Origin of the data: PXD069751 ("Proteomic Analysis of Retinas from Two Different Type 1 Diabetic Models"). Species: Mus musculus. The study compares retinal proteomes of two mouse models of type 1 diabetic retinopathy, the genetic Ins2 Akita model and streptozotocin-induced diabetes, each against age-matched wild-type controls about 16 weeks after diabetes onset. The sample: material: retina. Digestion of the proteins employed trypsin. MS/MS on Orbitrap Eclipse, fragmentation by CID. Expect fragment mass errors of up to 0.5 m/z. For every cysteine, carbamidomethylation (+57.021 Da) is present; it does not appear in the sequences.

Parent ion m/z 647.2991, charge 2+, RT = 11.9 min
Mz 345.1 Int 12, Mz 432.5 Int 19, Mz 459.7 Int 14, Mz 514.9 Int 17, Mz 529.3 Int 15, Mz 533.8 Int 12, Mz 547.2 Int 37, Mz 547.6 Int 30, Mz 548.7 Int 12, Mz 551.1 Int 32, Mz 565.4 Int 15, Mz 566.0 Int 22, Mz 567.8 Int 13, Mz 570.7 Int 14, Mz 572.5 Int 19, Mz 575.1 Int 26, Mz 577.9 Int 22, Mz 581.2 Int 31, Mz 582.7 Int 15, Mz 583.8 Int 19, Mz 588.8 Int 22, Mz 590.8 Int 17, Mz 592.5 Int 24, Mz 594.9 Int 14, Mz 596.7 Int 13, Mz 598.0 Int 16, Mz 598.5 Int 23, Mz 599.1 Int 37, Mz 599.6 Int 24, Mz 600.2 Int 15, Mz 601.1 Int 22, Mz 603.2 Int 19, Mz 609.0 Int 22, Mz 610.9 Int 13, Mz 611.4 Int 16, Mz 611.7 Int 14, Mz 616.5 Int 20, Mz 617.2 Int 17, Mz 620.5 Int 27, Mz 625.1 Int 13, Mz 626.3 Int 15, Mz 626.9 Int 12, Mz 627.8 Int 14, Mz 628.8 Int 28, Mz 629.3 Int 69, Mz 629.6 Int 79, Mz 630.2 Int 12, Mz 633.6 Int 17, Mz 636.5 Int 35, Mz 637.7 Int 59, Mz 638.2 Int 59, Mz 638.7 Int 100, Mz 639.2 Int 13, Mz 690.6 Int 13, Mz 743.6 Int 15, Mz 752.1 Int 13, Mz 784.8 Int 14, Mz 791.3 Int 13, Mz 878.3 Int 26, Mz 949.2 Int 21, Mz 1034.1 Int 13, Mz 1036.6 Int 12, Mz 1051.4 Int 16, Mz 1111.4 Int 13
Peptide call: AEGSASNSNSELK - very high, 99%
Modified residues: none | Precursor mass error: -0.6 ppm | Intensity explained: 15% | Bonds covered: 6 of 12 | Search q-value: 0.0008 | Organism: Mus musculus | Precursor neutral mass: 1292.584 Da | Residues the ladder does not order: A1-E2, S8-K13
Fragment assignments:
Mz 345.1 Int 12 (b4), Mz 432.5 Int 19 (none), Mz 459.7 Int 14 (none), Mz 514.9 Int 17 (none), Mz 529.3 Int 15 (none), Mz 533.8 Int 12 (none), Mz 547.2 Int 37 (y11^2), Mz 547.6 Int 30 (none), Mz 548.7 Int 12 (none), Mz 551.1 Int 32 (none), Mz 565.4 Int 15 (none), Mz 566.0 Int 22 (none), Mz 567.8 Int 13 (none), Mz 570.7 Int 14 (none), Mz 572.5 Int 19 (none), Mz 575.1 Int 26 (none), Mz 577.9 Int 22 (none), Mz 581.2 Int 31 (none), Mz 582.7 Int 15 (none), Mz 583.8 Int 19 (none), Mz 588.8 Int 22 (none), Mz 590.8 Int 17 (none), Mz 592.5 Int 24 (none), Mz 594.9 Int 14 (none), Mz 596.7 Int 13 (none), Mz 598.0 Int 16 (none), Mz 598.5 Int 23 (none), Mz 599.1 Int 37 (none), Mz 599.6 Int 24 (none), Mz 600.2 Int 15 (none), Mz 601.1 Int 22 (none), Mz 603.2 Int 19 (none), Mz 609.0 Int 22 (none), Mz 610.9 Int 13 (none), Mz 611.4 Int 16 (none), Mz 611.7 Int 14 (none), Mz 616.5 Int 20 (none), Mz 617.2 Int 17 (b7), Mz 620.5 Int 27 (none), Mz 625.1 Int 13 (none), Mz 626.3 Int 15 (none), Mz 626.9 Int 12 (none), Mz 627.8 Int 14 (none), Mz 628.8 Int 28 (none), Mz 629.3 Int 69 (none), Mz 629.6 Int 79 (none), Mz 630.2 Int 12 (none), Mz 633.6 Int 17 (none), Mz 636.5 Int 35 (none), Mz 637.7 Int 59 (none), Mz 638.2 Int 59 (none), Mz 638.7 Int 100 (p-H2O^2), Mz 639.2 Int 13 (none), Mz 690.6 Int 13 (none), Mz 743.6 Int 15 (none), Mz 752.1 Int 13 (none), Mz 784.8 Int 14 (none), Mz 791.3 Int 13 (y7), Mz 878.3 Int 26 (y8), Mz 949.2 Int 21 (none), Mz 1034.1 Int 13 (none), Mz 1036.6 Int 12 (y10), Mz 1051.4 Int 16 (none), Mz 1111.4 Int 13 (none)